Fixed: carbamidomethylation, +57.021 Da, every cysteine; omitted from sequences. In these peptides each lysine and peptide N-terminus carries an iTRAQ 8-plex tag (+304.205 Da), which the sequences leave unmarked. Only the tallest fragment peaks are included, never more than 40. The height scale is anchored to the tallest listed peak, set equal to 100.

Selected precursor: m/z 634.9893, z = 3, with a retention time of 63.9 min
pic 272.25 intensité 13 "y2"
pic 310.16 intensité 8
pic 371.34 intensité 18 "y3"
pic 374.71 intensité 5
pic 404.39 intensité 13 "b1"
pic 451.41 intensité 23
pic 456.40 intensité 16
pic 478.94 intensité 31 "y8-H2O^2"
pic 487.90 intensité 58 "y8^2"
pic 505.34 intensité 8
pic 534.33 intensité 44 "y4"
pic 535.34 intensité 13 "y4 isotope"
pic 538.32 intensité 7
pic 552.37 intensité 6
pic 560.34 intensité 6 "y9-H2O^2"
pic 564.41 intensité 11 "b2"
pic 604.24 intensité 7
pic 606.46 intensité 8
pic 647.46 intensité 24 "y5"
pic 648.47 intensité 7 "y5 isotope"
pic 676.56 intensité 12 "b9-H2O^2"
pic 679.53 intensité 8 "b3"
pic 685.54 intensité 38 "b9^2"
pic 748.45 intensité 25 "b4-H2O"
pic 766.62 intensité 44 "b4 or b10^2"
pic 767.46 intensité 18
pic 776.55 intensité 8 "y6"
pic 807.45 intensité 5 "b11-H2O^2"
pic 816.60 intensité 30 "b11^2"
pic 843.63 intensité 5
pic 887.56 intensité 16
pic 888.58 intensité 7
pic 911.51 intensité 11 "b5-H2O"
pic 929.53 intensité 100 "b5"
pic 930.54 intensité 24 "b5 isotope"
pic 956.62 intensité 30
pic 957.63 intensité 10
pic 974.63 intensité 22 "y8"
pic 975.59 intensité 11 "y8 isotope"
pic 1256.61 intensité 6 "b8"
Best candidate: VCDSYPTELYVPR
Confidence: secure
PTMs: only the fixed ones
Molecular formula: C78[13C]7H131N20[15N]O26S
Theoretical neutral mass: 1901.9500 Da
Matched intensity: 77%
Bond coverage: 9 of 12
Protein match: Myotubularin related protein 7 (Mtmr7, A0A8I6GGY0)
Protein positions: 181-193
Order not fixed by the main ion series: S4-Y5, P6-T7, P12-R13

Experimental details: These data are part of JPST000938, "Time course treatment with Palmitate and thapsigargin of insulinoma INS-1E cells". Sample: Rattus rattus. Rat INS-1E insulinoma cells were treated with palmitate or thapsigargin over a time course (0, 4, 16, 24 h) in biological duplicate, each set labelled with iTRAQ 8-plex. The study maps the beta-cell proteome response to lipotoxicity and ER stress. The sample: material: INS-1E insulinoma cells; strain: INS-1E. Digested with trypsin. Instrument = LTQ Orbitrap Velos; fragmentation = CID. Fragment m/z values are accurate only to about 0.5.